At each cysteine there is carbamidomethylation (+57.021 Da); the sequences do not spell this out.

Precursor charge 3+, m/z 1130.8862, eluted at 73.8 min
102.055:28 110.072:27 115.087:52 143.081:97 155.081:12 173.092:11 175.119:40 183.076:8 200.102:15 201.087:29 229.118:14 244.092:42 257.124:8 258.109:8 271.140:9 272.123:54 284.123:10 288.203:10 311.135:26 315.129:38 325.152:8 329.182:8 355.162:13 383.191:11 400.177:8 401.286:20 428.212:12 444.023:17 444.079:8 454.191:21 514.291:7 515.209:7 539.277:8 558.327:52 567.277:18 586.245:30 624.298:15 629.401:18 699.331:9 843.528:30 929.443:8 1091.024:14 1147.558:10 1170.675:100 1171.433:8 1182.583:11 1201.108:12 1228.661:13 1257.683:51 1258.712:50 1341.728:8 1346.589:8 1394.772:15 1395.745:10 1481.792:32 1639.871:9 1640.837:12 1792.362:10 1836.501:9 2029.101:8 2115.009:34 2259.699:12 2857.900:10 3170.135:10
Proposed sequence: AAEAGADILDTAISSMSM[+15.9949]GTSHSPTETIVEILR
Match confidence: 50%
Could also be: AAEAGADILDTAISSM[+15.9949]SMGTSHSPTETIVEILR - 35%
Protein: Oxaloacetate decarboxylase alpha chain (oadA, A0A0B7GW12) | Location: 218-250 | Observed mass: 3389.637 Da
Annotated peaks (first sequence): {"imm E": 102.055, "imm H": 110.072, "a2": 115.087, "b2": 143.081, "internal TA-H2O": 155.081, "internal TA": 173.092, "y1": 175.119, "internal AE-H2O": 183.076, "internal AGA": 200.102, "internal AE": 201.087, "internal DI": 229.118, "internal GAD": 244.092, "internal EAG": 258.109, "b3": 272.123, "y2": 288.203, "internal AGAD": 315.129, "b4-H2O": 325.152, "b5": 400.177, "y3": 401.286, "b7": 586.245, "y5": 629.401, "b8": 699.331, "y7": 843.528, "y10": 1170.675, "y12": 1394.772, "y13": 1481.792, "y15": 1639.871}

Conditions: Sample details: material: cell pellet. The peptides result from digestion with trypsin. These spectra were measured on Q Exactive.